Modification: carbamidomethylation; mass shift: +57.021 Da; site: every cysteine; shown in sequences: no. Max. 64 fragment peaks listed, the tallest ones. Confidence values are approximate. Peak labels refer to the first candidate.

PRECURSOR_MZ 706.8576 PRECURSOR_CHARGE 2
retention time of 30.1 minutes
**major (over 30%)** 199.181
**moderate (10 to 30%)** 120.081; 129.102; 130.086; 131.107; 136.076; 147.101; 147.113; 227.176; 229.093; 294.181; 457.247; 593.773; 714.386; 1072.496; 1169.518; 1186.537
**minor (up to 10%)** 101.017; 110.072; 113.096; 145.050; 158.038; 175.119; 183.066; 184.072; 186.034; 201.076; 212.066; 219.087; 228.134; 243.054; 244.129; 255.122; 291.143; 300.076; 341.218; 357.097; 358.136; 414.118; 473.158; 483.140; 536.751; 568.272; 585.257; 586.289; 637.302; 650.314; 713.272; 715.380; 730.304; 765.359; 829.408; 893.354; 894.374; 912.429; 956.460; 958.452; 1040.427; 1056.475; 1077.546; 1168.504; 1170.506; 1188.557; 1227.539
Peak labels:
- a2, 199.18
- y1, 147.11
- y9, 1186.54
- y1-H2O, 129.10
- b2, 227.18
- y1-NH3, 130.09
- y9^2, 593.77
- y2, 294.18
- immonium F, 120.08
- y9-NH3, 1169.52
- y3, 457.25
- immonium Y, 136.08
- y8, 1072.50
- internal NN, 229.09
- y5, 714.39
- y6, 829.41
- y7, 958.45
- y10^2, 650.31
- y4, 586.29
- y9-NH3^2, 585.26
- b3, 341.22
- internal NNE, 358.14
- y8^2, 536.75
- y4-H2O, 568.27
- internal IN, 228.13
- b8, 956.46
- internal DK, 244.13
Interpretation: LINNEDKEYFK
ID confidence: 99%
Mods: none
Molecular formula: C64H97N15O21
Intensity explained: 67%
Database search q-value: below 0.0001
From protein: AAA+ ATPase domain-containing protein (CHLRE_14g627576v5, A0A2K3CYE9)
Location: 2385-2395
Taxon: Chlamydomonas reinhardtii
Observed mass: 1411.701 Da
Order not shown by the fragments: none

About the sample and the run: organism=Chlamydomonas reinhardtii. The sample: strain: 21gr (CC-1690, mt+); genotype: wild type; material: cilia. Proteins were cut into peptides with trypsin. Spectra from Q Exactive HF, fragmentation method HCD.